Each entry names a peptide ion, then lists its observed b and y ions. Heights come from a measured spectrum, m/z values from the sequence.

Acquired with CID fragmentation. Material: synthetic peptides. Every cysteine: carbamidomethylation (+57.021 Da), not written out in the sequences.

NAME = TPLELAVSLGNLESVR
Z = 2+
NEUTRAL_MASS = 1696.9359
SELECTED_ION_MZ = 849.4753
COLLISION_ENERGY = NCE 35
mz        RA        label
974.527   100.0     y9
774.410   98.7      y7
1073.595  44.0      y10
724.424   35.1      b7
887.495   34.6      y8
1144.632  32.4      y11
717.389   27.1      y6
625.356   22.2      b6
361.219   13.5      y3
1257.716  13.3      y12
490.262   13.1      y4
924.540   12.1      b9
1337.731  10.5      b13
554.318   9.4       b5
1208.688  8.9       b12
981.562   8.4       b10
811.456   8.2       b8
603.346   7.5       y5
441.234   6.9       b4
1386.759  4.4       y13
1523.832  4.3       b15
1095.604  2.9       b11
312.192   2.2       b3
1424.763  1.8       b14
1499.843  1.5       y14
274.187   1.5       y2
537.301   1.4       y10²⁺
798.951   1.1       y15²⁺
750.425   0.7       y14²⁺
693.883   0.7       y13²⁺
629.362   0.2       y12²⁺
572.820   0.1       y11²⁺
487.767   0.1       y9²⁺
444.251   0.1       y8²⁺
$$$$

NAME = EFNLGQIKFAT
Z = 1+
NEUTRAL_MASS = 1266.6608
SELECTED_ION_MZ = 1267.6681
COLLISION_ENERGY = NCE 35
mz        RA        label
1148.610  100.0     b10
1077.573  81.8      b9
802.409   29.6      b7
689.325   11.9      b6
930.504   9.7       b8
466.266   9.2       y4
991.557   8.4       y9
764.430   7.8       y7
579.350   7.6       y5
1138.625  7.4       y10
877.514   5.4       y8
561.267   2.7       b5
504.245   2.6       b4
707.409   1.6       y6
391.161   0.9       b3
$$$$

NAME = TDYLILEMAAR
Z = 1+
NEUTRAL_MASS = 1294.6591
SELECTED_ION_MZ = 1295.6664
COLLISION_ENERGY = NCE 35
mz        RA        label
1079.592  100.0     y9
448.234   25.1      y4
690.360   8.2       y6
848.440   7.2       b7
606.313   5.0       b5
493.229   4.0       b4
803.444   4.0       y7
577.276   3.7       y5
979.480   3.3       b8
916.528   2.3       y8
380.145   2.2       b3
1050.518  2.1       b9
719.397   2.0       b6
1121.555  1.3       b10
1194.619  0.8       y10
$$$$

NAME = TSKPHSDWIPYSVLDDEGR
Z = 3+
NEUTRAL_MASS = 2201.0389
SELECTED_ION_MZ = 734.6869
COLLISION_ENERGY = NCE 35
mz        RA        label
575.772   100.0     y10²⁺
1052.516  79.0      b9
1150.537  60.7      y10
526.762   58.2      b9²⁺
527.246   58.2      y9²⁺
1053.485  52.0      y9
704.321   48.8      y6
725.354   38.7      y12²⁺
806.412   34.1      b14²⁺
591.237   27.7      y5
890.421   27.1      y8
749.870   15.6      b13²⁺
700.336   14.9      b12²⁺
656.820   14.1      b11²⁺
803.389   12.9      y7
476.210   11.2      y4
1014.471  10.2      b18²⁺
939.432   8.5       b8
921.439   8.1       b16²⁺
470.220   7.8       b8²⁺
632.314   7.1       y11²⁺
943.439   6.8       y16²⁺
361.183   5.5       y3
863.925   4.9       b15²⁺
551.294   4.5       b5
753.353   3.2       b7
638.326   2.9       b6
985.960   2.4       b17²⁺
377.180   1.9       b7²⁺
232.140   1.7       y2
826.384   1.6       y14²⁺
445.714   1.5       y8²⁺
1263.622  1.4       y11
1051.003  1.3       y18²⁺
402.198   1.2       y7²⁺
1007.487  1.2       y17²⁺
414.235   1.2       b4
894.913   1.0       y15²⁺
352.664   0.9       y6²⁺
296.122   0.7       y5²⁺
1149.569  0.7       b10
276.150   0.6       b5²⁺
1564.728  0.5       y13
317.182   0.5       b3
1399.664  0.3       b12
1449.701  0.3       y12
1312.632  0.3       b11
1651.760  0.1       y14
238.609   0.1       y4²⁺
1611.817  0.1       b14
$$$$

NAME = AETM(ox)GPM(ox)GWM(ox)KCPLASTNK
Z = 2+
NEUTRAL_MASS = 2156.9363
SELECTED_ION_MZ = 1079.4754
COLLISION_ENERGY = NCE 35
mz        RA        label
979.436   100.0     y17²⁺
730.409   50.7      y7
855.361   49.0      b15²⁺
855.394   49.0      y15²⁺
1018.535  43.3      y9
890.440   30.5      y8
1043.957  30.2      y18²⁺
1428.542  24.3      b12
520.273   23.5      y5
449.170   23.0      b4
449.235   23.0      y4
676.328   23.0      y11²⁺
826.883   20.3      y14²⁺
1351.650  14.9      y11
993.380   14.0      b9
1165.570  13.8      y10
1709.715  13.4      b15
1709.781  13.4      y15
1638.678  11.8      b14
1408.671  11.5      y12
819.843   11.3      b14²⁺
807.301   10.8      b8
362.203   10.4      y3
928.912   9.2       y16²⁺
763.301   8.9       b13²⁺
778.357   8.7       y13²⁺
633.357   8.4       y6
1140.416  8.2       b10
1268.511  7.7       b11
750.280   6.3       b7
898.877   5.7       b16²⁺
634.759   4.5       b11²⁺
1525.594  4.0       b13
1652.759  3.4       y14
949.401   2.4       b17²⁺
583.289   1.8       y10²⁺
603.244   1.2       b6
506.192   1.1       b5
302.135   0.5       b3
$$$$

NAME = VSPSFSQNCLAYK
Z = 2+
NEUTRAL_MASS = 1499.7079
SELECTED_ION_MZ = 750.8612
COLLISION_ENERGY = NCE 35
mz        RA        label
657.811   100.0     y11²⁺
983.461   6.6       y8
701.327   5.9       y12²⁺
768.371   2.4       y6
1130.530  2.4       y9
733.352   2.2       b7
896.429   1.8       y7
381.213   1.6       y3
310.176   1.5       y2
1191.546  1.4       b11
1314.615  1.4       y11
1354.610  1.3       b12
1120.509  1.1       b10
654.328   1.1       y5
1217.562  1.0       y10
518.261   1.0       b5
494.297   0.7       y4
565.769   0.5       y9²⁺
1007.425  0.4       b9
605.293   0.4       b6
847.394   0.3       b8
609.285   0.3       y10²⁺
371.193   0.2       b4
492.234   0.1       y8²⁺
1401.647  0.1       y12
448.718   0.1       y7²⁺
284.160   0.1       b3
$$$$

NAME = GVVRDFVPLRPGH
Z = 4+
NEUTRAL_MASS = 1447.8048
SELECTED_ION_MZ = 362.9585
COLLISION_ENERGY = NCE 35
mz        RA        label
431.579   100.0     y11³⁺
431.919   100.0     b12³⁺
338.698   14.2      y6²⁺
157.097   3.2       b2
387.219   3.1       b7²⁺
398.556   3.0       y10³⁺
388.232   1.6       y7²⁺
674.362   1.3       b6
226.134   1.3       y6³⁺
337.685   0.8       b6²⁺
519.280   0.6       y9²⁺
676.389   0.4       y6
156.077   0.4       y1
156.089   0.4       y4³⁺
461.767   0.3       y8²⁺
412.267   0.3       b4
206.637   0.2       b4²⁺
264.150   0.2       b5²⁺
597.331   0.2       y10²⁺
464.602   0.2       y12³⁺
466.252   0.2       y4
527.294   0.2       b5
310.151   0.2       y3
256.166   0.2       b3
570.338   0.2       b10²⁺
773.430   0.2       b7
579.336   0.1       y5
308.180   0.1       y8³⁺
492.287   0.1       b9²⁺
290.172   0.1       y5²⁺
435.745   0.1       b8²⁺
213.098   0.1       y2
259.157   0.1       y7³⁺
696.399   0.1       y12²⁺
155.579   0.1       y3²⁺
775.457   0.1       y7
$$$$

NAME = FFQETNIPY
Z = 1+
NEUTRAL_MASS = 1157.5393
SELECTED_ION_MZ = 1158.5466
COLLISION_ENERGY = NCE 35
mz        RA        label
880.420   100.0     b7
767.336   4.4       b6
977.473   3.0       b8
864.410   2.6       y7
552.245   1.5       b4
653.293   1.3       b5
506.261   0.7       y4
423.203   0.6       b3
736.351   0.3       y6
607.309   0.2       y5
392.218   0.1       y3
1011.478  0.1       y8
$$$$

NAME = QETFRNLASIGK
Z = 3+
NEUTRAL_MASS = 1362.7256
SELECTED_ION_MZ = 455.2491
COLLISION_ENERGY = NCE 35
mz        RA        label
475.287   100.0     y5
404.250   81.3      y4
553.819   68.6      y10²⁺
429.761   29.8      y8²⁺
503.296   24.0      y9²⁺
618.341   13.9      y11²⁺
588.372   12.1      y6
609.317   11.5      b11²⁺
317.218   11.4      y3
258.108   8.1       b2
204.134   7.9       y2
359.156   5.8       b3
702.414   5.6       y7
202.629   5.2       y4²⁺
294.689   5.1       y6²⁺
580.807   4.0       b10²⁺
480.749   2.7       b8²⁺
147.113   2.7       y1
238.147   2.3       y5²⁺
524.265   2.1       b9²⁺
388.688   1.7       b6²⁺
662.326   1.3       b5
159.113   0.8       y3²⁺
776.369   0.6       b6
960.490   0.3       b8
1047.522  0.1       b9
$$$$

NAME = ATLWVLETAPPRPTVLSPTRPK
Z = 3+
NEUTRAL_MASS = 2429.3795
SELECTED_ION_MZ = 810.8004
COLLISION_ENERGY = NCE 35
mz        RA        label
723.433   100.0     y13²⁺
930.539   40.2      y17²⁺
873.997   25.5      y16²⁺
598.367   14.9      y5
758.952   13.0      y14²⁺
985.535   10.4      b9
917.017   4.4       b17²⁺
685.399   3.8       y6
674.907   3.5       y12²⁺
571.324   3.5       b5
914.498   2.9       b8
684.408   2.7       b6
897.552   2.6       y8
1095.652  2.5       y10
472.255   2.1       b4
626.380   2.1       y11²⁺
767.425   1.2       b14²⁺
1082.588  1.1       b10
798.483   0.9       y7
716.901   0.7       b13²⁺
1142.644  0.5       b21²⁺
813.451   0.5       b7
286.176   0.5       b3
548.330   0.4       y10²⁺
998.599   0.4       y9
400.267   0.4       y3
1016.067  0.3       b19²⁺
501.314   0.3       y4
816.959   0.2       b15²⁺
1335.742  0.2       b12
1179.641  0.2       b11
1180.178  0.2       y21²⁺
343.203   0.2       y6²⁺
244.166   0.2       y2
499.803   0.2       y9²⁺
965.543   0.1       b18²⁺
1833.027  0.1       b17
1348.806  0.1       y12
251.161   0.1       y4²⁺
449.279   0.1       y8²⁺
1632.911  0.1       b15
1445.859  0.1       y13
1746.986  0.1       y16
1251.753  0.1       y11
1533.842  0.1       b14
1617.943  0.1       y15
$$$$

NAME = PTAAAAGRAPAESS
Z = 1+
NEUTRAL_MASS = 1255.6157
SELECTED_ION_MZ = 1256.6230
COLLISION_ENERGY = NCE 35
mz        RA        label
1064.548  100.0     b12
696.379   35.4      b8
1151.580  26.4      b13
767.416   15.2      b9
935.506   10.0      b11
987.485   6.9       y11
1159.570  6.8       y13
1058.522  6.4       y12
916.448   6.1       y10
483.256   5.0       b6
490.214   4.3       y5
774.374   4.0       y8
845.411   3.5       y9
717.353   2.9       y7
561.251   1.7       y6
540.278   1.6       b7
412.219   1.4       b5
864.469   0.5       b10
$$$$

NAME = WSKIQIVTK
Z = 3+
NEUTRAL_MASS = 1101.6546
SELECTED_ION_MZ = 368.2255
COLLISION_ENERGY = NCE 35
mz        RA        label
458.795   100.0     y8²⁺
347.229   33.9      y3
478.782   23.2      b8²⁺
415.279   21.7      y7²⁺
351.231   19.7      y6²⁺
460.313   19.5      y4
701.456   8.6       y6
515.298   7.8       b4
248.160   5.9       y2
147.113   4.9       y1
274.119   4.6       b2
230.660   3.3       y4²⁺
322.182   3.1       b5²⁺
294.689   2.9       y5²⁺
378.724   2.9       b6²⁺
588.372   2.6       y5
201.610   1.8       b3²⁺
428.258   1.5       b7²⁺
258.152   1.4       b4²⁺
174.118   1.3       y3²⁺
643.356   1.2       b5
402.214   0.6       b3
756.440   0.4       b6
$$$$

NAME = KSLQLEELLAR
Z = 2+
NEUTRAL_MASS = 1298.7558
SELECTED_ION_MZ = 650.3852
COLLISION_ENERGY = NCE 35
mz        RA        label
601.367   100.0     y5
1171.668  76.5      y10
843.493   73.5      y7
730.409   64.3      y6
586.338   53.8      y10²⁺
971.552   37.0      y8
472.324   35.0      y4
542.822   32.1      y9²⁺
1125.651  31.1      b10
570.361   29.8      b5
1084.636  29.0      y9
1054.614  22.3      b9
828.446   21.2      b7
563.329   18.9      b10²⁺
699.404   18.8      b6
422.250   17.3      y7²⁺
359.240   15.8      y3
486.280   13.5      y8²⁺
471.269   13.4      b8²⁺
457.277   11.7      b4
329.218   11.4      b3
246.156   11.3      y2
941.530   9.8       b8
350.205   6.8       b6²⁺
301.187   5.0       y5²⁺
216.134   4.9       b2
$$$$

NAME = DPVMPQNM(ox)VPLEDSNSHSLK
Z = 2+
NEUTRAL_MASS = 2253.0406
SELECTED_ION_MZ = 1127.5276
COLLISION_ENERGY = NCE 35
mz        RA        label
1070.014  100.0     y19²⁺
906.433   98.5      y16²⁺
1226.601  56.3      y11
971.953   33.7      y17²⁺
1028.454  22.4      b9
1811.859  21.9      y16
887.422   19.3      y8
772.395   15.6      y7
1021.488  14.1      y18²⁺
1586.748  11.1      y14
1054.475  9.3       b19²⁺
1367.633  8.1       b12
1325.670  7.4       y12
793.878   5.5       y14²⁺
1482.660  5.3       b13
1472.705  4.5       y13
1016.464  3.7       y9
857.907   3.5       y15²⁺
997.933   2.9       b18²⁺
736.856   2.8       y13²⁺
1907.826  2.8       b17
1942.900  2.3       y17
685.363   2.3       y6
443.196   2.2       b4
929.386   2.1       b8
1714.807  2.0       y15
1238.591  1.8       b11
782.350   1.5       b7
484.288   1.4       y4
1683.735  1.3       b15
571.320   1.2       y5
347.229   0.6       y3
1569.692  0.6       b14
565.278   0.5       y10²⁺
540.249   0.4       b5
1129.548  0.3       y10
668.307   0.3       b6
$$$$